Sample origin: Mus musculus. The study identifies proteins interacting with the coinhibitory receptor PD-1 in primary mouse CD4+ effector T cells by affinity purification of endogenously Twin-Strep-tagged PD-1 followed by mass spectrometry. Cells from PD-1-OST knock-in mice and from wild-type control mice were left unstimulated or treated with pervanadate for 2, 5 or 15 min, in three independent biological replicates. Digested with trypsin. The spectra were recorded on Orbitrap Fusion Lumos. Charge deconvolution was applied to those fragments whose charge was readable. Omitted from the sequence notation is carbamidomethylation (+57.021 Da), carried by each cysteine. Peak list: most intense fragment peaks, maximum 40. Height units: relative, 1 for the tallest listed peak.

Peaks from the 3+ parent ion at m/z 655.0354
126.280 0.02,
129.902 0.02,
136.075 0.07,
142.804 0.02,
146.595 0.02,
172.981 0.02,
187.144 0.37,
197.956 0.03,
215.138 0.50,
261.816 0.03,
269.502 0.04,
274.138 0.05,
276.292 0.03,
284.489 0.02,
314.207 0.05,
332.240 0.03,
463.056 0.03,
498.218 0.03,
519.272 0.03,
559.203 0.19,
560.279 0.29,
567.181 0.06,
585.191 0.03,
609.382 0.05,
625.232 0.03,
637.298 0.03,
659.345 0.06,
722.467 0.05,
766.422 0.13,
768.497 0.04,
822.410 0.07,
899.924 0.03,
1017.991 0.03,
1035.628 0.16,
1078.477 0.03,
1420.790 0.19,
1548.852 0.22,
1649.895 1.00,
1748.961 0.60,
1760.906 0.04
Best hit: TLVTQNS[Formyl]GVEALIHAILR (very low, 35%); or something unlisted (medium, 65%)
Peak annotations:
126.280 0.02 ?,
129.902 0.02 ?,
136.075 0.07 ?,
142.804 0.02 ?,
146.595 0.02 ?,
172.981 0.02 ?,
187.144 0.37 a2,
197.956 0.03 ?,
215.138 0.50 b2,
261.816 0.03 ?,
269.502 0.04 ?,
274.138 0.05 ?,
276.292 0.03 ?,
284.489 0.02 ?,
314.207 0.05 b3,
332.240 0.03 ?,
463.056 0.03 ?,
498.218 0.03 ?,
519.272 0.03 ?,
559.203 0.19 ?,
560.279 0.29 ?,
567.181 0.06 ?,
585.191 0.03 ?,
609.382 0.05 y5,
625.232 0.03 ?,
637.298 0.03 ?,
659.345 0.06 ?,
722.467 0.05 y6,
766.422 0.13 ?,
768.497 0.04 ?,
822.410 0.07 ?,
899.924 0.03 ?,
1017.991 0.03 ?,
1035.628 0.16 y9,
1078.477 0.03 ?,
1420.790 0.19 y13,
1548.852 0.22 y14,
1649.895 1.00 y15,
1748.961 0.60 y16,
1760.906 0.04 ?